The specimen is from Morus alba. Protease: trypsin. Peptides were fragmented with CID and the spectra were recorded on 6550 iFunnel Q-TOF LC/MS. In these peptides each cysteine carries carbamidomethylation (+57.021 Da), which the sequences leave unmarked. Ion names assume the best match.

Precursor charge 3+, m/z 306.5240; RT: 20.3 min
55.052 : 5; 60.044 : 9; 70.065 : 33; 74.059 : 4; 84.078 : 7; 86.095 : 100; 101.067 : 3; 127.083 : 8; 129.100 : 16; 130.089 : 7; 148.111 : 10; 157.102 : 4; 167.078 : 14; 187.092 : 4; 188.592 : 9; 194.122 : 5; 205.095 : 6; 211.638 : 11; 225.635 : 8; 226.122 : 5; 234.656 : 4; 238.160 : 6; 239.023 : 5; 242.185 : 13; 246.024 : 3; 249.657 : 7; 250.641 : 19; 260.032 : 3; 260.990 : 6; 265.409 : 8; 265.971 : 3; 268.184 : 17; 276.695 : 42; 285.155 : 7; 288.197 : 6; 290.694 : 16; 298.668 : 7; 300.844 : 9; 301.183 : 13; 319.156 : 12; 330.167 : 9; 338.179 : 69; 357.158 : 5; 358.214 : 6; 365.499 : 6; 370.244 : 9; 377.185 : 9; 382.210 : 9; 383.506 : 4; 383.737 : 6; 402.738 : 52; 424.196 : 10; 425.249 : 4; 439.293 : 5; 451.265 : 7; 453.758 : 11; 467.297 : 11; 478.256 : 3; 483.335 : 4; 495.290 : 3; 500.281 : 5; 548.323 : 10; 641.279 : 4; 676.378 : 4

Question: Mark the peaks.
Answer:
y2 +YR: 338.18
y3 +L: 451.27
y4 +P: 548.32
y5 +Q: 676.38
y6^2 +K: 402.74
b2 +LK: 242.19
b3 +Q: 370.24
b4 +P: 467.30
b5^2 +L: 290.69
precursor-17^3: 300.84
immonium P: 70.07
immonium L/I: 86.10

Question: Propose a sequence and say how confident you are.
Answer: LKQPLYR
Probability correct: 95%
Not ruled out: -

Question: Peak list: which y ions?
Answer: y2, y3, y4, y5 and y6.